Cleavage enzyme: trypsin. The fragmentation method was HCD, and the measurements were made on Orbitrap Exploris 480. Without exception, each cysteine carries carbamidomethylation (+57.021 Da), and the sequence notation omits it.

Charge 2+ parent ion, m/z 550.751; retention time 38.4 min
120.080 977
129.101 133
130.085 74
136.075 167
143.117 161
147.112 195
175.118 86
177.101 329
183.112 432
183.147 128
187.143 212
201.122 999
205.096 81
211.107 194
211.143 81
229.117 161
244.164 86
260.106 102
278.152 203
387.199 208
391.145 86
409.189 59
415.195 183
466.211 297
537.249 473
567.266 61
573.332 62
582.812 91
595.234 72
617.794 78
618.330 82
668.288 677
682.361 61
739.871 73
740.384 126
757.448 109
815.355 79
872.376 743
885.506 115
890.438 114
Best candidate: EVGFMAGMMK
Probability: 0.99
Mods: none
Formula: C47H77N11O13S3
Calculated monoisotopic mass: 1099.4864 Da
Explained intensity: 70%
Bond coverage: 8 of 9
Stretches of unproven order: E1-V2
Peak annotations:
120.080 977 imm(F)
129.101 133 y1-H2O
130.085 74 y1-NH3
136.075 167 unknown
143.117 161 unknown
147.112 195 y1
175.118 86 unknown
177.101 329 int. GF-CO
183.112 432 unknown
183.147 128 unknown
187.143 212 unknown
201.122 999 a2
205.096 81 int. GF
211.107 194 b2-H2O
211.143 81 unknown
229.117 161 b2
244.164 86 unknown
260.106 102 int. MAG
278.152 203 y2
387.199 208 unknown
391.145 86 int. MAGM
409.189 59 y3
415.195 183 b4-H2O
466.211 297 y4
537.249 473 y5
567.266 61 unknown
573.332 62 unknown
582.812 91 unknown
595.234 72 unknown
617.794 78 unknown
618.330 82 unknown
668.288 677 y6
682.361 61 unknown
739.871 73 unknown
740.384 126 unknown
757.448 109 unknown
815.355 79 y7
872.376 743 y8
885.506 115 unknown
890.438 114 unknown